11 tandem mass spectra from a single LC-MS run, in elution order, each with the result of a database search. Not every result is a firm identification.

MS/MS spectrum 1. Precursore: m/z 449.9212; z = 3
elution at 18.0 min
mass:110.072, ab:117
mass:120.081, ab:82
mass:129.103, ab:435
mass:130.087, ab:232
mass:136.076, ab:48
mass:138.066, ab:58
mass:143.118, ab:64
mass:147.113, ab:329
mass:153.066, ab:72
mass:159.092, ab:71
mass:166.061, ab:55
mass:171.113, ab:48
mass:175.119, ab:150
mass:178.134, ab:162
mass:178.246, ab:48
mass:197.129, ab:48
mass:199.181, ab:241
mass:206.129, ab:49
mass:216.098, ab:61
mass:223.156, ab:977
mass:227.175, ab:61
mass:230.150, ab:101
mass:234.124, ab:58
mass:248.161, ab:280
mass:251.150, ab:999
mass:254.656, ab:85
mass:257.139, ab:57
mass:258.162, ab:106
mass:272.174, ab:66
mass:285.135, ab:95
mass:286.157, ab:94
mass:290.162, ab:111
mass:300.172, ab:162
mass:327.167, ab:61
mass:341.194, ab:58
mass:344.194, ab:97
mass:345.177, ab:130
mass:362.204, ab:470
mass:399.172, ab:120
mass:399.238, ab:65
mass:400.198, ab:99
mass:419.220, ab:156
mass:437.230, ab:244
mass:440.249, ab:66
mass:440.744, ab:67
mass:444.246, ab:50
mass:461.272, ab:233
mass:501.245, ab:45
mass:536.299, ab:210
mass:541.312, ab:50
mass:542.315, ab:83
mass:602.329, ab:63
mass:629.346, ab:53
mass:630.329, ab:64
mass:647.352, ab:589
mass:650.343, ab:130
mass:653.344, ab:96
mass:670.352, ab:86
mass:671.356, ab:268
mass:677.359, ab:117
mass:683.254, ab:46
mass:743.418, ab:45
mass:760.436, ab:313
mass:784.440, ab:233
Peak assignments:
- 175.119: y1 +R
- 677.359: y7
- 251.150: b2 +LH
- 344.194: y3-NH3
- 223.156: a2
- 444.246: p-NH3 3+
- 216.098: internal-AGS
- 110.072: imm. H
Likeliest peptide: LHLAHVSTAGSVR - 30%; or something else - 70%
Likely co-fragmented peptide: HLWVNTK/2 at m/z 449.25, with y1 147.113, y2 248.161, y3 362.204, b3 437.230, y4 461.272, b4 536.299, y5 647.352, b5 650.343, y6 760.436

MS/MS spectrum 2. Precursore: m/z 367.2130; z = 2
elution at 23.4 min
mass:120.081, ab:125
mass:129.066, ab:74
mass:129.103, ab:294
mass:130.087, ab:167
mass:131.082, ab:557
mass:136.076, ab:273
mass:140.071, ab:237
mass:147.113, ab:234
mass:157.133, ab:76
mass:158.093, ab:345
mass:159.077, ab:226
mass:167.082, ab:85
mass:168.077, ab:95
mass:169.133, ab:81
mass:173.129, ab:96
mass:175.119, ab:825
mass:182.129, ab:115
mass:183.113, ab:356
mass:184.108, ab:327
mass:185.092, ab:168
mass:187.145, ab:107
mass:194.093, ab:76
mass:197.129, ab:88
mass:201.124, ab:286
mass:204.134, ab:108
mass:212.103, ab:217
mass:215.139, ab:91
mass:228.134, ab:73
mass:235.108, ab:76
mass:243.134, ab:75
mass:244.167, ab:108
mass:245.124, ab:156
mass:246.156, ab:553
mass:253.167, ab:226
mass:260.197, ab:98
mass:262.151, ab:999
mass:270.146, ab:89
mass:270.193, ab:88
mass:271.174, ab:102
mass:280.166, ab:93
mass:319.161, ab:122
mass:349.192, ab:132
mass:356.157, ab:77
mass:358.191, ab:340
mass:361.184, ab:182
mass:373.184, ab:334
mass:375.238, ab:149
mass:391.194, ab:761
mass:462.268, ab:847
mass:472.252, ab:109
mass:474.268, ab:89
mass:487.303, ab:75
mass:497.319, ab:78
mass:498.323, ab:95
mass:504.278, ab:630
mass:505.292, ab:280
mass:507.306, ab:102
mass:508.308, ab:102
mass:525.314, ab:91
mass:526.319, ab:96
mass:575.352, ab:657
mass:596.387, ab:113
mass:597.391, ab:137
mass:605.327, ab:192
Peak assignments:
- 175.119: y1 +R
- 375.238: y3 +SL
- 462.268: y4 +S
- 575.352: y5 +L
- 159.077: b2 +SA
- 158.093: y1-NH3
- 270.193: y2-H2O
- 271.174: y2-NH3
- 131.082: a2
- 244.167: a3
Likeliest peptide: SALSSLR - 70%; or something else - 30%

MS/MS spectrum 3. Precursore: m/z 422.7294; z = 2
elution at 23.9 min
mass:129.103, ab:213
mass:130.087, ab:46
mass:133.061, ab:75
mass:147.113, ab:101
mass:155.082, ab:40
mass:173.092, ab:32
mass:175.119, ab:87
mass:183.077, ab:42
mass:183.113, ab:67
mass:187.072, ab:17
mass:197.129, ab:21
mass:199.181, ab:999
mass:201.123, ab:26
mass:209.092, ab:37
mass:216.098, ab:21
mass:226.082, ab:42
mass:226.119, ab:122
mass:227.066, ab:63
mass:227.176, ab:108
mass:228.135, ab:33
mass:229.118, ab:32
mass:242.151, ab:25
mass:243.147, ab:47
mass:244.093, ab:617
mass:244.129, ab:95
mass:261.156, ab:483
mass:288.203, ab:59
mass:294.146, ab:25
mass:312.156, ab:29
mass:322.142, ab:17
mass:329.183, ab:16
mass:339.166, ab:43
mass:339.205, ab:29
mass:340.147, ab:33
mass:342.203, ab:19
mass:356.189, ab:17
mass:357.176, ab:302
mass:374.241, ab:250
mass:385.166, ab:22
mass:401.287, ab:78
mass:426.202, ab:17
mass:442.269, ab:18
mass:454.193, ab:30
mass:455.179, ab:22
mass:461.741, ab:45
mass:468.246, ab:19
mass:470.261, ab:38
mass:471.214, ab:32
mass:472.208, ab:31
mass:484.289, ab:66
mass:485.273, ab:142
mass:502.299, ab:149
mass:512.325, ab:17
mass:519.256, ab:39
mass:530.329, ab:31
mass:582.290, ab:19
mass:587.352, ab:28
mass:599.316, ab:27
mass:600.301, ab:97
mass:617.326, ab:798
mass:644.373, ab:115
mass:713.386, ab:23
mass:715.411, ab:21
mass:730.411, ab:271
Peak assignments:
- 175.119: y1 +R
- 288.203: y2 +L
- 401.287: y3 +L
- 530.329: y4 +E
- 587.352: y5 +G
- 644.373: y6 +G
- 715.411: y7 +A
- 512.325: y4-H2O
- 183.077: b2-H2O
- 173.092: a2
Likeliest peptide: EAGGELLR - 90%
Modified residues: none
Likely co-fragmented peptide: LIDQLNK/2 at m/z 422.25, with y1 147.113, b2 227.176, y2 261.156, b3 342.203, y3 374.241, b4 470.261, y4 502.299, y5 617.326, y6 730.411

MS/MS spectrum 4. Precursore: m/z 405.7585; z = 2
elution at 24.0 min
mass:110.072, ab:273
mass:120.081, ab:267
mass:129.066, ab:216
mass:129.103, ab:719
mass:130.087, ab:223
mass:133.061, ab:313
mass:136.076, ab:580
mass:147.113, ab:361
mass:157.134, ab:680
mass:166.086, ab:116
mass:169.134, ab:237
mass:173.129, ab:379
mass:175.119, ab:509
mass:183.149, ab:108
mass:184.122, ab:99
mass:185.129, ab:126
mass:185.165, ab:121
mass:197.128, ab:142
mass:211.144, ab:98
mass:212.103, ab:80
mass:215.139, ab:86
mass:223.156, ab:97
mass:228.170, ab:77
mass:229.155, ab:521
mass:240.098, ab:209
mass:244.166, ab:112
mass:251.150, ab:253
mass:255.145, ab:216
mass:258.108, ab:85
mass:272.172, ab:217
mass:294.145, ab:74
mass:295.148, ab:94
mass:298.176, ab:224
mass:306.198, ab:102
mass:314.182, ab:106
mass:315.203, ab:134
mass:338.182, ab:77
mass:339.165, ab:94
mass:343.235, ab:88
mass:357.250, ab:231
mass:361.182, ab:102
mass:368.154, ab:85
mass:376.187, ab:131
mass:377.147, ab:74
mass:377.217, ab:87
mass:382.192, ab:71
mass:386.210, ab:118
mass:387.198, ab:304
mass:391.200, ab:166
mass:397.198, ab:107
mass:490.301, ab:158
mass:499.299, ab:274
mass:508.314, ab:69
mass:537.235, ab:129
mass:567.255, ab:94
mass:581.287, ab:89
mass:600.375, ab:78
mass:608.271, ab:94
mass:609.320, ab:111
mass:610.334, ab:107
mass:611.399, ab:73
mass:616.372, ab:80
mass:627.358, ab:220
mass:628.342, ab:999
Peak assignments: no ion series assigned
Likeliest peptide: unknown

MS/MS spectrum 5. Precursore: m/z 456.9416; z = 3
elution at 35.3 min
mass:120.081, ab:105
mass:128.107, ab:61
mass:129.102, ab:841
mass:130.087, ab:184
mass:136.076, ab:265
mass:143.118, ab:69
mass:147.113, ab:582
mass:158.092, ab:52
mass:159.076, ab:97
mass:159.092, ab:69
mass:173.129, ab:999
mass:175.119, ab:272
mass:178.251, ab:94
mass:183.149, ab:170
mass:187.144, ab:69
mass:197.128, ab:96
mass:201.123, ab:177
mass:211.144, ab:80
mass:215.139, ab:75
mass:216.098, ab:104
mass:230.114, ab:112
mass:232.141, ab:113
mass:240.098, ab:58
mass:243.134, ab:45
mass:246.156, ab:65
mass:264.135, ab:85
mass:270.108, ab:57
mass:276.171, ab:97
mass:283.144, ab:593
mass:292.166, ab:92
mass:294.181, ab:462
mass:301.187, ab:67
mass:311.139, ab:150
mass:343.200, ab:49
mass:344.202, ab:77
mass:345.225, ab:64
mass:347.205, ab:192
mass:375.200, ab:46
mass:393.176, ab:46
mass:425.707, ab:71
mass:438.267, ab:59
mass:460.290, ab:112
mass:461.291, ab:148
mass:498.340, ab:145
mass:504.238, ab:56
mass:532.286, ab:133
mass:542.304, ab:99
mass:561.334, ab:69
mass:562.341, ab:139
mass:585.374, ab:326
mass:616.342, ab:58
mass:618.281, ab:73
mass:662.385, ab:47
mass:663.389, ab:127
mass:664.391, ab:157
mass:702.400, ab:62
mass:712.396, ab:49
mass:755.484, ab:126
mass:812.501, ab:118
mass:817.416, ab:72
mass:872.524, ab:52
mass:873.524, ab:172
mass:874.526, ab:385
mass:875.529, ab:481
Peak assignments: no ion series assigned
Likeliest peptide: no peptide assigned

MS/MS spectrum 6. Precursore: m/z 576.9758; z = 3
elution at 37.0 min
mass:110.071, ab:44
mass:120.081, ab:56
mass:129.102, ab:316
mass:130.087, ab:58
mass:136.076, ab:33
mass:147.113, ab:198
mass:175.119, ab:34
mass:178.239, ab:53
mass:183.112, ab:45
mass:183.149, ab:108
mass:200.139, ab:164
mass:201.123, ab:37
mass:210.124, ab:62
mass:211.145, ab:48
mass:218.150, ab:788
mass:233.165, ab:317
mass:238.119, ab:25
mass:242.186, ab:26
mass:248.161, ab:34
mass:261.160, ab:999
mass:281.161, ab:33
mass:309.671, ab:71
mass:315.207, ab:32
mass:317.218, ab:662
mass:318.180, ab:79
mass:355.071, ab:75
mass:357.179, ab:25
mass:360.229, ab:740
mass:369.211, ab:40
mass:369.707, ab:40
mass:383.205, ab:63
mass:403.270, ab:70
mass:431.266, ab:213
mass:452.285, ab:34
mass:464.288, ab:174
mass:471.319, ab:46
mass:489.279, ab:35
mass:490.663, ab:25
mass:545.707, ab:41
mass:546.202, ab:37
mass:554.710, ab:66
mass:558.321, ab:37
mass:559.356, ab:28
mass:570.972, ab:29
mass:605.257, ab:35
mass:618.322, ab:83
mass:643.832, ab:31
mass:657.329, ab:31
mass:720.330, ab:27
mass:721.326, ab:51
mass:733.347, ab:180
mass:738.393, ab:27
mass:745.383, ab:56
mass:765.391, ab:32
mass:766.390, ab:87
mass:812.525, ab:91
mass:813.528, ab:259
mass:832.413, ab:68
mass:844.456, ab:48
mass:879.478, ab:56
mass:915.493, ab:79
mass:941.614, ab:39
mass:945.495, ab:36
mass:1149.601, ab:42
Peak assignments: no ion series assigned
Likeliest peptide: no reliable match

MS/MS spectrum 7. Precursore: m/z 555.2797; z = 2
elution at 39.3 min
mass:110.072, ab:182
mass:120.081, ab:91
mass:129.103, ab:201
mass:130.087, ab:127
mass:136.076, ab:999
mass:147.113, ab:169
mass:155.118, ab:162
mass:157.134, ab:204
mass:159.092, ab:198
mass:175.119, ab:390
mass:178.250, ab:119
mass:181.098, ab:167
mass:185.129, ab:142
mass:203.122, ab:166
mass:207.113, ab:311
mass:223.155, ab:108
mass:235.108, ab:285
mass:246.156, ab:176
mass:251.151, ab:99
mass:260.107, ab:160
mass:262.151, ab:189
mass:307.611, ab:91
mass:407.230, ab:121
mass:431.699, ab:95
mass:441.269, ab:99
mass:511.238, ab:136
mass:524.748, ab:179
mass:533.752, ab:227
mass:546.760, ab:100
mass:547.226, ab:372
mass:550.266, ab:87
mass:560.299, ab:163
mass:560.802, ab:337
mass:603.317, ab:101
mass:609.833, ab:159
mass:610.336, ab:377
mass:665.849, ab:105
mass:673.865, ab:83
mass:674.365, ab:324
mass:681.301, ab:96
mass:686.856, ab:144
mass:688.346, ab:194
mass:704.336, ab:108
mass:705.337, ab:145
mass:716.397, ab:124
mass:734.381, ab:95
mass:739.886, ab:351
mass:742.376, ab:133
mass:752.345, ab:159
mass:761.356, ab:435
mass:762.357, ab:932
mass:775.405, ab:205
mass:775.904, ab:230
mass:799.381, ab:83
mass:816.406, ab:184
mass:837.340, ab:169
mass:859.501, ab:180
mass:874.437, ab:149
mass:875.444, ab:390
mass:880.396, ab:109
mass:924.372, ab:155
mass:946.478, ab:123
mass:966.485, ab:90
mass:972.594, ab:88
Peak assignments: no ion series assigned
Likeliest peptide: no peptide assigned

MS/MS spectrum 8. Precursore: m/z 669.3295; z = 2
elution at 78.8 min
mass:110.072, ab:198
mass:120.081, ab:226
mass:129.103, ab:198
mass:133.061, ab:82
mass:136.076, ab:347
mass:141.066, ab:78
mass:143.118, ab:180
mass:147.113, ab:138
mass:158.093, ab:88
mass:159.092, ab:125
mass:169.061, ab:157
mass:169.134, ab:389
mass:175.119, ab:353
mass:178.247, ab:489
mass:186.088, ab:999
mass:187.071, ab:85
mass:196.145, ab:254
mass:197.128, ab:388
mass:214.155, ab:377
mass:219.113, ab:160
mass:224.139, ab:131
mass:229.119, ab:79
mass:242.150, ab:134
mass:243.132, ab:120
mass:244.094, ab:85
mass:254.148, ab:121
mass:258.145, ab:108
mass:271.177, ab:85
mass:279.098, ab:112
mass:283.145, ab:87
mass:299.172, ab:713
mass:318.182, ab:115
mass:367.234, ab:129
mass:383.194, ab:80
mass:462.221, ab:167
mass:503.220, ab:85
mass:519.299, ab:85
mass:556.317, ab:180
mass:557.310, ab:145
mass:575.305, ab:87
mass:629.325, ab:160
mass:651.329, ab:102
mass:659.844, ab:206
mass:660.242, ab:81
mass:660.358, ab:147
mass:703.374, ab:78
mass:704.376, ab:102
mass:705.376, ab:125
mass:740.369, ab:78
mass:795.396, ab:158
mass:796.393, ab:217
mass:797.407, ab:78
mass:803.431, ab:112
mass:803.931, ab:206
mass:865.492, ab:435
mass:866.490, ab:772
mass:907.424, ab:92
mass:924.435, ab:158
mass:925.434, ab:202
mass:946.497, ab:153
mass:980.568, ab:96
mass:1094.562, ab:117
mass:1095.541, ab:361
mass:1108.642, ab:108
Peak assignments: no ion series assigned
Likeliest peptide: unknown

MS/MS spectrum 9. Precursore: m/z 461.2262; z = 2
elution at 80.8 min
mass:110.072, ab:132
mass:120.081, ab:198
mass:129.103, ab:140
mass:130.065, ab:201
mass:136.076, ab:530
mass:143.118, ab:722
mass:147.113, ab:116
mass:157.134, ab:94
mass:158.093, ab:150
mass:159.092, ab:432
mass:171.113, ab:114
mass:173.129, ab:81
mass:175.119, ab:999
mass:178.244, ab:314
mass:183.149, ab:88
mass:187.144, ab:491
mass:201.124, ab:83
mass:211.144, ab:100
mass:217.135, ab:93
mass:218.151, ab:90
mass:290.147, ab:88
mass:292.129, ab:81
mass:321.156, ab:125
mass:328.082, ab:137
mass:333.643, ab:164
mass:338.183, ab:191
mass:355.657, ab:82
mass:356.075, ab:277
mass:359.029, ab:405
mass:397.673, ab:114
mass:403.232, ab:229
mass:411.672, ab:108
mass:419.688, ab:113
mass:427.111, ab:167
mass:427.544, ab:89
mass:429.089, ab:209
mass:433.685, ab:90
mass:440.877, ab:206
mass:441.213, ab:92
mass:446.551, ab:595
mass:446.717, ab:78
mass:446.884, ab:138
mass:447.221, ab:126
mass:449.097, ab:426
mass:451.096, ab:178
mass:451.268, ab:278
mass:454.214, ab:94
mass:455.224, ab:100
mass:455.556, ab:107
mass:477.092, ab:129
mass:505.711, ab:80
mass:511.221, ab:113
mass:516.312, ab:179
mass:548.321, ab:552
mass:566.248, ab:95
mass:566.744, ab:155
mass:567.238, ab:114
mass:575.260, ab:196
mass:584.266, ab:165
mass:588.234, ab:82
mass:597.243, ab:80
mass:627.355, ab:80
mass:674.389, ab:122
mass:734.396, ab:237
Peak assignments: no ion series assigned
Likeliest peptide: unknown

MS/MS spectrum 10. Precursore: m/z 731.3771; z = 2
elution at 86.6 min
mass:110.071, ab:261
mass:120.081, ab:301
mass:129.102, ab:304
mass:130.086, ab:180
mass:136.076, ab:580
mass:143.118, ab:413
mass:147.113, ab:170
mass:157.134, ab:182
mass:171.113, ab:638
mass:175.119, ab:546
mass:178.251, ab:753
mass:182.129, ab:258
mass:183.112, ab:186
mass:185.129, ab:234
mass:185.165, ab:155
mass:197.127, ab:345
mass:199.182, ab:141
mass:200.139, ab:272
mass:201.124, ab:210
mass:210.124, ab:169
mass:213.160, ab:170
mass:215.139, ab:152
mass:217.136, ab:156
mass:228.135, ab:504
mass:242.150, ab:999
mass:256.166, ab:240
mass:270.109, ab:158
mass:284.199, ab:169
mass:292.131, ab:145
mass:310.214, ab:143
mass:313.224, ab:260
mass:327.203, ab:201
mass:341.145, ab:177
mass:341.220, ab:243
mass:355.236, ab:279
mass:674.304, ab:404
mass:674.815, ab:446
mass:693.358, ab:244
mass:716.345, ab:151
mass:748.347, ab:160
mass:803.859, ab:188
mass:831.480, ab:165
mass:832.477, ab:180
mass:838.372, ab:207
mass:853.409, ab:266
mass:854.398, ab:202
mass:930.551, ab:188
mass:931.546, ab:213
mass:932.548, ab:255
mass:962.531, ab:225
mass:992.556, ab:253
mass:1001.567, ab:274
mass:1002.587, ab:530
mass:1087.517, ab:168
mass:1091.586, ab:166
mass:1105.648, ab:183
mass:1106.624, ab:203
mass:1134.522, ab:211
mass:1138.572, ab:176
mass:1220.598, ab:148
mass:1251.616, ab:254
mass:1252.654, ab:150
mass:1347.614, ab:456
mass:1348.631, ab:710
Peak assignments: no ion series assigned
Likeliest peptide: no peptide assigned

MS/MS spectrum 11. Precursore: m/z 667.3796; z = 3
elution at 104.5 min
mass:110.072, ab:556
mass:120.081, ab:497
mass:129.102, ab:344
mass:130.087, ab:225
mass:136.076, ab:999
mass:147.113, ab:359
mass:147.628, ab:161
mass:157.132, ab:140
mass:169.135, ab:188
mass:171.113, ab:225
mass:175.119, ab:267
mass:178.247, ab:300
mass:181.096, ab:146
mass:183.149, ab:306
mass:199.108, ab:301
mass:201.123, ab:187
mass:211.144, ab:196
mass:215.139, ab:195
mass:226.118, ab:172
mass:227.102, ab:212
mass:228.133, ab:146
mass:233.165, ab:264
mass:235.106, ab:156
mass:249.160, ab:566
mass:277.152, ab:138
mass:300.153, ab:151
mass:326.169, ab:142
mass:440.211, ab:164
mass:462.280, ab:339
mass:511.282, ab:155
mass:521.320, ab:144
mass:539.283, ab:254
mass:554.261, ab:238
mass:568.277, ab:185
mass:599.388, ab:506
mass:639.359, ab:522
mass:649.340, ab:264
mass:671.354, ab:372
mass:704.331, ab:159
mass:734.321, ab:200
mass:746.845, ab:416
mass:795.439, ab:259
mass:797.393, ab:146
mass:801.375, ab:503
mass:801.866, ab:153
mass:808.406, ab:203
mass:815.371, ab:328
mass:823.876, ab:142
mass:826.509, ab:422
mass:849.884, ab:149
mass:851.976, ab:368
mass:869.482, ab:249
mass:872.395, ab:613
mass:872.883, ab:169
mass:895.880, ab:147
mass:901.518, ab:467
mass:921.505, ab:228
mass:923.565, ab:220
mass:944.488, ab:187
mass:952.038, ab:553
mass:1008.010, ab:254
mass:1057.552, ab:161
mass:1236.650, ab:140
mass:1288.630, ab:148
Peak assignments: no ion series assigned
Likeliest peptide: no confident match

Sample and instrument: The sample originates from Moorella thermoacetica ATCC 39073. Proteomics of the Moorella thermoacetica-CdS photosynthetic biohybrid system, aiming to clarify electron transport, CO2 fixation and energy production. Experimental condition: strain: ATCC 39073. Protease for the digest: trypsin. The peptide ions were fragmented by HCD; the mass spectrometer was Orbitrap Fusion Lumos.